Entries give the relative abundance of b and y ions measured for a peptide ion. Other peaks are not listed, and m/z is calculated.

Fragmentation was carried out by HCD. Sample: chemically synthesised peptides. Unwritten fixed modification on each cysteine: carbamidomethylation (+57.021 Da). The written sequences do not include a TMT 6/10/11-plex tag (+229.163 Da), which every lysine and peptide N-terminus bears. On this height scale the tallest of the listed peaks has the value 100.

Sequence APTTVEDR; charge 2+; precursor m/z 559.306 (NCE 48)
(175.119 | 100) (y1)
(290.146 | 45) (y2)
(301.207 | 53) (b1)
(398.260 | 2) (b2)
(419.188 | 5) (y3)
(499.308 | 12) (b3)
(518.257 | 4) (y4)
(600.355 | 23) (b4)
(619.305 | 6) (y5)
(699.424 | 4) (b5)
(720.352 | 5) (y6)
(817.405 | 13) (y7)
(828.466 | 2) (b6)

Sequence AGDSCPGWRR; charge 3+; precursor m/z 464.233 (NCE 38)
(175.119 | 42) (y1)
(259.153 | 1) (y3 2+)
(287.664 | 1) (y4 2+)
(301.207 | 7) (b1)
(331.220 | 2) (y2)
(336.190 | 29) (y5 2+)
(358.229 | 10) (b2)
(416.206 | 6) (y6 2+)
(459.722 | 89) (y7 2+)
(473.256 | 100) (b3)
(517.235 | 1) (y8 2+)
(545.746 | 7) (y9 2+)
(560.288 | 41) (b4)
(574.321 | 4) (y4)
(608.790 | 10) (b9 2+)
(671.374 | 11) (y5)
(720.318 | 12) (b5)
(874.393 | 3) (b7)
(1060.472 | 1) (b8)

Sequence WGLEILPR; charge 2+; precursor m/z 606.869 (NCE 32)
(175.119 | 26) (y1)
(272.172 | 32) (y2)
(385.256 | 10) (y3)
(416.250 | 33) (b1)
(473.271 | 10) (b2)
(498.340 | 65) (y4)
(586.355 | 21) (b3)
(627.382 | 10) (y5)
(715.398 | 100) (b4)
(740.466 | 8) (y6)
(797.488 | 58) (y7)
(828.482 | 76) (b5)
(941.566 | 74) (b6)
(1038.619 | 9) (b7)

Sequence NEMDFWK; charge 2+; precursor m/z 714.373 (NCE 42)
(344.213 | 36) (b1)
(376.276 | 55) (y1)
(473.256 | 49) (b2)
(562.355 | 32) (y2)
(604.296 | 15) (b3)
(709.423 | 38) (y3)
(719.323 | 100) (b4)
(824.450 | 10) (y4)
(866.392 | 22) (b5)
(955.491 | 8) (y5)
(1052.471 | 5) (b6)
(1084.533 | 4) (y6)

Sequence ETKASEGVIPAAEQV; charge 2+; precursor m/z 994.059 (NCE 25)
(246.145 | 8) (y2)
(359.213 | 2) (b1)
(375.187 | 3) (y3)
(446.225 | 3) (y4)
(581.329 | 1) (b7 2+)
(614.314 | 100) (y6)
(630.864 | 16) (b8 2+)
(687.406 | 71) (b9 2+)
(727.398 | 12) (y7)
(735.932 | 5) (b10 2+)
(771.451 | 24) (b11 2+)
(806.969 | 30) (b12 2+)
(817.518 | 2) (b3)
(871.490 | 47) (b13 2+)
(883.488 | 2) (y9)
(888.555 | 3) (b4)
(935.520 | 49) (b14 2+)
(975.588 | 2) (b5)
(1104.630 | 6) (b6)
(1161.652 | 1) (b7)
(1260.720 | 17) (b8)
(1373.804 | 68) (b9)
(1541.894 | 3) (b11)
(1612.931 | 2) (b12)
(1741.974 | 2) (b13)

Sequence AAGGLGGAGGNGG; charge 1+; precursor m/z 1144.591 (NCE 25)
(301.207 | 23) (b1)
(372.244 | 41) (b2)
(429.266 | 24) (b3)
(599.371 | 88) (b5)
(656.393 | 52) (b6)
(713.414 | 36) (b7)
(773.354 | 18) (y11)
(784.451 | 76) (b8)
(841.473 | 35) (b9)
(844.391 | 35) (y12)
(898.494 | 79) (b10)
(1012.537 | 100) (b11)
(1069.559 | 46) (b12)

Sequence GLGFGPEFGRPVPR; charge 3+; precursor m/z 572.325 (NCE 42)
(175.119 | 70) (y1)
(234.650 | 4) (y4 2+)
(272.172 | 48) (y2)
(287.192 | 30) (b1)
(371.240 | 4) (y3)
(400.276 | 27) (b2)
(414.746 | 38) (y7 2+)
(457.297 | 100) (b3)
(468.293 | 87) (y4)
(527.793 | 5) (y9 2+)
(556.304 | 13) (y10 2+)
(604.366 | 43) (b4)
(624.340 | 16) (b10 2+)
(629.838 | 4) (y11 2+)
(658.349 | 15) (y12 2+)
(661.387 | 92) (b5)
(672.867 | 5) (b11 2+)
(714.891 | 7) (y13 2+)
(770.927 | 7) (b13 2+)
(828.484 | 3) (y7)
(887.482 | 22) (b7)
(1091.572 | 3) (b9)
(1111.601 | 2) (y10)

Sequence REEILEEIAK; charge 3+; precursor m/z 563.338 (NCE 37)
(193.639 | 2) (b1 2+)
(258.161 | 3) (b2 2+)
(280.702 | 1) (y3 2+)
(322.682 | 40) (b3 2+)
(376.276 | 56) (y1)
(379.224 | 15) (b4 2+)
(386.271 | 2) (b1)
(435.766 | 22) (b5 2+)
(447.313 | 100) (y2)
(500.287 | 49) (b6 2+)
(515.314 | 3) (b2)
(560.397 | 35) (y3)
(564.809 | 77) (b7 2+)
(621.351 | 16) (b8 2+)
(644.357 | 8) (b3)
(656.869 | 6) (b9 2+)
(689.440 | 27) (y4)
(757.441 | 16) (b4)
(818.482 | 19) (y5)
(870.525 | 7) (b5)
(931.566 | 6) (y6)
(999.567 | 10) (b6)
(1044.650 | 3) (y7)
(1128.610 | 20) (b7)
(1312.731 | 2) (b9)

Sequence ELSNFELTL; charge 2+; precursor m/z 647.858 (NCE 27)
(132.102 | 4) (y1)
(233.150 | 61) (y2)
(346.234 | 5) (y3)
(472.297 | 5) (b2)
(559.329 | 9) (b3)
(673.372 | 33) (b4)
(820.440 | 27) (b5)
(949.483 | 100) (b6)
(1062.567 | 51) (b7)

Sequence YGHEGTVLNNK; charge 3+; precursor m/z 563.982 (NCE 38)
(294.161 | 59) (b3 2+)
(358.682 | 59) (b4 2+)
(376.276 | 39) (y1)
(387.193 | 100) (b5 2+)
(393.234 | 7) (b1)
(437.716 | 71) (b6 2+)
(450.255 | 34) (b2)
(487.251 | 15) (b7 2+)
(490.319 | 49) (y2)
(587.314 | 63) (b3)
(604.362 | 90) (y3)
(716.357 | 10) (b4)
(717.446 | 51) (y4)
(773.378 | 7) (b5)
(816.514 | 7) (y5)
(874.426 | 10) (b6)
(973.494 | 2) (b7)
(974.583 | 2) (y7)

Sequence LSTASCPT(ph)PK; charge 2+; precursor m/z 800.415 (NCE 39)
(343.254 | 22) (b1)
(376.276 | 44) (y1)
(430.286 | 9) (b2)
(473.328 | 100) (y2)
(531.334 | 21) (b3)
(602.371 | 19) (b4)
(689.403 | 20) (b5)
(849.434 | 27) (b6)

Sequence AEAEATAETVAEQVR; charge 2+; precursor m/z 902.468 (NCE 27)
(175.119 | 73) (y1)
(274.187 | 6) (y2)
(301.207 | 62) (b1)
(402.246 | 69) (y3)
(430.250 | 100) (b2)
(501.287 | 43) (b3)
(531.289 | 12) (y4)
(552.288 | 19) (y10 2+)
(602.326 | 34) (y5)
(630.330 | 79) (b4)
(701.367 | 60) (b5)
(802.442 | 77) (y7)
(873.452 | 25) (b7)
(931.484 | 24) (y8)
(1002.521 | 62) (y9)
(1103.569 | 47) (y10)
(1174.606 | 42) (y11)
(1202.610 | 10) (b10)
(1273.647 | 12) (b11)
(1303.649 | 20) (y12)
(1374.686 | 33) (y13)
(1402.690 | 18) (b12)
(1503.729 | 19) (y14)
(1530.749 | 5) (b13)
(1629.817 | 9) (b14)

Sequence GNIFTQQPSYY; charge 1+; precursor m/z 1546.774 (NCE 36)
(182.081 | 2) (y1)
(287.192 | 18) (b1)
(345.145 | 6) (y2)
(401.235 | 100) (b2)
(514.319 | 94) (b3)
(529.229 | 7) (y4)
(661.387 | 93) (b4)
(762.435 | 62) (b5)
(890.493 | 61) (b6)
(1018.552 | 30) (b7)

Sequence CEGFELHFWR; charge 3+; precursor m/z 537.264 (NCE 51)
(175.119 | 70) (y1)
(323.166 | 7) (y4 2+)
(361.198 | 27) (y2)
(390.201 | 76) (b1)
(508.267 | 46) (y3)
(519.243 | 72) (b2)
(576.265 | 100) (b3)
(645.326 | 14) (y4)
(723.333 | 26) (b4)
(758.410 | 4) (y5)
(852.376 | 11) (b5)
(887.452 | 1) (y6)